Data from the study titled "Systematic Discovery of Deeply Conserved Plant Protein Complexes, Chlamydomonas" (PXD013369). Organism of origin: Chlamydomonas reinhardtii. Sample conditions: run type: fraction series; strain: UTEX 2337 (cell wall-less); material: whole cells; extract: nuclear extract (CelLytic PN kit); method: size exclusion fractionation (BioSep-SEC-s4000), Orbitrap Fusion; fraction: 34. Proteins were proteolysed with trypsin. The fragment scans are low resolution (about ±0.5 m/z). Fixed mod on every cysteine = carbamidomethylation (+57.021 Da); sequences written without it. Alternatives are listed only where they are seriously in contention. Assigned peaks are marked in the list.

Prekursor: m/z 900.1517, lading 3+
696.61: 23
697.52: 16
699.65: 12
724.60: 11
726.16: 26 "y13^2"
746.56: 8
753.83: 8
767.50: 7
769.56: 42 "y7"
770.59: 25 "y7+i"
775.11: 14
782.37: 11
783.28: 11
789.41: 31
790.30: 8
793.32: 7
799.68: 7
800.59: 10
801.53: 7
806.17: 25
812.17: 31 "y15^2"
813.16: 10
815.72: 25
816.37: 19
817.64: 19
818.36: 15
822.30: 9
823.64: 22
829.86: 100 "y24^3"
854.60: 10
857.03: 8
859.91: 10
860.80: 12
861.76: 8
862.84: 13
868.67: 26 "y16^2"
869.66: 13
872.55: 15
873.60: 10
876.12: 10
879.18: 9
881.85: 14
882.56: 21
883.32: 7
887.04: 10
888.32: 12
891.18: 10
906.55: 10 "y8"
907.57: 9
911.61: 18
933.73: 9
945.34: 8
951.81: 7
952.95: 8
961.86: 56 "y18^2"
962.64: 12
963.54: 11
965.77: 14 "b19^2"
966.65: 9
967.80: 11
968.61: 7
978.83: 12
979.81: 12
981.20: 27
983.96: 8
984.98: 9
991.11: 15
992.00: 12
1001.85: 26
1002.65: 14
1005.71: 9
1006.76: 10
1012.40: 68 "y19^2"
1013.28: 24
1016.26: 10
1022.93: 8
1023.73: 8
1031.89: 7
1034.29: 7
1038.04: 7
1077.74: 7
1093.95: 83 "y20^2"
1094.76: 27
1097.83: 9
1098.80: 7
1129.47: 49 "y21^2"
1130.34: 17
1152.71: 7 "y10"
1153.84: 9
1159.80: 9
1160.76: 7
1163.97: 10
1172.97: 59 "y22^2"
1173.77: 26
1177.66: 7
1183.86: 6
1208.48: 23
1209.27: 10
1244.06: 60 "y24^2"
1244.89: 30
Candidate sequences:
1. LVAASAYTGEIGDGKIFVHPVAEVVR - 99%
Elemental formula: C123H196N32O36; Calculated mass: 2697.4490 Da; Matched intensity: 38%; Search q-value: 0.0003; Measured neutral mass: 2697.433 Da